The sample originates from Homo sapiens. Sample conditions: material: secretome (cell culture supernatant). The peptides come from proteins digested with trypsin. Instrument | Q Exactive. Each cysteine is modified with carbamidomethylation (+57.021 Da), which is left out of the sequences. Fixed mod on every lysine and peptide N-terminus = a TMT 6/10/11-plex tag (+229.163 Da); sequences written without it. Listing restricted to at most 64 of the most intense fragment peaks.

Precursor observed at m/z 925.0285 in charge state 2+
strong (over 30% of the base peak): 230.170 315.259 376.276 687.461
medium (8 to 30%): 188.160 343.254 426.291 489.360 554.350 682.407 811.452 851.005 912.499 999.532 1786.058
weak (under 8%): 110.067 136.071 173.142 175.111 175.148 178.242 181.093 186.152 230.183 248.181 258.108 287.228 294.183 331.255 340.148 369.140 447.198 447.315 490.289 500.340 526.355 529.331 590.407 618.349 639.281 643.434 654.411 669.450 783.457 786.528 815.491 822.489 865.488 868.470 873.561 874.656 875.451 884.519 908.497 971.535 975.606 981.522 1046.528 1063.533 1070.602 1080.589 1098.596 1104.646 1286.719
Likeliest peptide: IM[Oxidation]QQETSVPTLK (99%)
Chemical formula: C75[13C]8H143N17[15N]2O25S
Matched intensity: 68%
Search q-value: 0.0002
From protein: FMR1-interacting protein NUFIP2 (NUFIP2, Q7Z417)
Residues whose order the peaks leave open: Q4-E5
Assignments:
230.170	tag ion
687.461	y(4)
315.259	a(1)
376.276	y(1)
343.254	b(1)
999.532	b(7)-CH4SO
489.360	y(2)
426.291	b(2)-CH4SO
554.350	b(3)-CH4SO
682.407	b(4)-CH4SO
912.499	b(6)-CH4SO
811.452	b(5)-CH4SO
1098.596	b(8)-CH4SO
786.528	y(5)
873.561	y(6)
490.289	b(2)
1063.533	b(7)
590.407	y(3)
875.451	b(5)
618.349	b(3)
669.450	y(4)-H2O